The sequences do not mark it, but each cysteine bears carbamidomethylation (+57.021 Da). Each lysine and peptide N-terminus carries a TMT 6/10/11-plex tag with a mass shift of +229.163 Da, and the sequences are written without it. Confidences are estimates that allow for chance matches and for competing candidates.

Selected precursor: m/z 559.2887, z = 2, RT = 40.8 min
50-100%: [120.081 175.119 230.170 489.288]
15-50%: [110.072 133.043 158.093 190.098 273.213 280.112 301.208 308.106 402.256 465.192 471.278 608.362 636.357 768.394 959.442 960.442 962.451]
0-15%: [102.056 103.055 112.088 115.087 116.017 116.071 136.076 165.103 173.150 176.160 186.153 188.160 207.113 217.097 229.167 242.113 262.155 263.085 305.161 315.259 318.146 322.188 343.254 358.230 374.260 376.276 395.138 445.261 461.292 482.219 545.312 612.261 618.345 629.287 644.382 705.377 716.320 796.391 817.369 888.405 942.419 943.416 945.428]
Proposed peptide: ATSFCFR (high, 99%)
PTMs: only the fixed ones; Molecular formula: C47[13C]4H77N12[15N]O13S; Intensity explained: 70%; Backbone bonds with an ion: 6 of 6; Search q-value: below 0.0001; Protein: Ryanodine receptor 1 (Ryr1, E9PZQ0); Protein positions: 312-318; Protein's organism: Mus musculus; Residues the ladder does not order: none
Labelled peaks: immonium R-NH3 (112.088) | immonium F (120.081) | immonium C(cam) (133.043) | y1-NH3 (158.093) | y1 (175.119) | intact tag (230.170) | a1 (273.213) | int. FC-CO (280.112) | b1 (301.208) | y2-NH3 (305.161) | int. FC (308.106) | y2 (322.188) | a2 (374.260) | int. SFC (395.138) | b2 (402.256) | a3 (461.292) | y3-NH3 (465.192) | b3-H2O (471.278) | y3 (482.219) | b3 (489.288) | a4 (608.362) | y4-NH3 (612.261) | b4-H2O (618.345) | y4 (629.287) | b4 (636.357) | y5 (716.320) | a5 (768.394) | b5 (796.391) | y6 (817.369)

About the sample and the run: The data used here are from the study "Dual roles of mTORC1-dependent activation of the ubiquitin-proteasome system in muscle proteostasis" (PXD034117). The sample originates from Mus musculus. Enzymatic digestion was performed using trypsin. The mass spectrometer was Q Exactive HF.